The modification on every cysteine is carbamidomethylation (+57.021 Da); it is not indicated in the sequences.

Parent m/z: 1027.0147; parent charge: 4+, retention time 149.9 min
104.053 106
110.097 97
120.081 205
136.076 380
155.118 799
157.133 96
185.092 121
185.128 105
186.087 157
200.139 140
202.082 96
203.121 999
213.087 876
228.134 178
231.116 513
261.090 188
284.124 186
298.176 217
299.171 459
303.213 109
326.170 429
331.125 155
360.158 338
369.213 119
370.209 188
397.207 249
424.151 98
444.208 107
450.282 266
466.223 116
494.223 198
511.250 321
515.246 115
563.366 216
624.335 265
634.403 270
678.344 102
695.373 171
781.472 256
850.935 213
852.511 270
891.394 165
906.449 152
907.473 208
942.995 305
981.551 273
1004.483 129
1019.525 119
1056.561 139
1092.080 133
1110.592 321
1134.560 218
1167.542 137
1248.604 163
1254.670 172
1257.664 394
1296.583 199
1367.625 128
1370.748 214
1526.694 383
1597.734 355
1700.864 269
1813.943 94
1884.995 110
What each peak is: immonium M = 104.053; immonium F = 120.081; immonium Y = 136.076; IA-CO internal = 157.133; PD-CO internal = 185.092; IA internal = 185.128; AN internal = 186.087; IN-CO internal = 200.139; SN internal = 202.082; a2 = 203.121; PD internal = 213.087; IN internal = 228.134; b2 = 231.116; ME internal = 261.090; DAP internal = 284.124; IAN internal = 299.171; y2 = 303.213; PDI internal = 326.170; SNE internal = 331.125; b3 = 360.158; ANIA internal = 370.209; APDI internal = 397.207; MEY internal = 424.151; ISNE internal = 444.208; y3 = 450.282; PDIAN internal = 511.250; y4 = 563.366; PDIANI internal = 624.335; y5 = 634.403; y6 = 781.472; y14^2+ = 850.935; y7 = 852.511; b7 = 906.449; y15^2+ = 907.473; y16^2+ = 942.995; y8 = 981.551; b8 = 1019.525; y18^2+ = 1056.561; y19^2+ = 1092.080; y9 = 1110.592; b9 = 1134.560; b10 = 1248.604; y22^2+ = 1254.670; y10 = 1257.664; y11 = 1370.748; b12 = 1526.694; b13 = 1597.734; y14 = 1700.864; y15 = 1813.943; y16 = 1884.995
Assignment: VMEYINRLDNYDAPDIANIAISNELFEEAFAIFRK
How sure: 99%
Elemental formula: C186H282N46O57S | Theoretical neutral mass: 4104.0303 Da | Precursor error: -0.1 ppm | Backbone bonds with an ion: 23 of 34 | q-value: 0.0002 | Measured neutral mass: 4104.030 Da

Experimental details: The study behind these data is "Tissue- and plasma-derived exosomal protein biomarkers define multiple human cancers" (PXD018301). The study covers Homo sapiens and Mus musculus. The sample: strain: Pan02 (pancreatic cancer cell line); material: exosomes from cell culture supernatant; extract: sequential ultracentrifugation, tryptic digest. Protease used: trypsin. Fragmentation | HCD.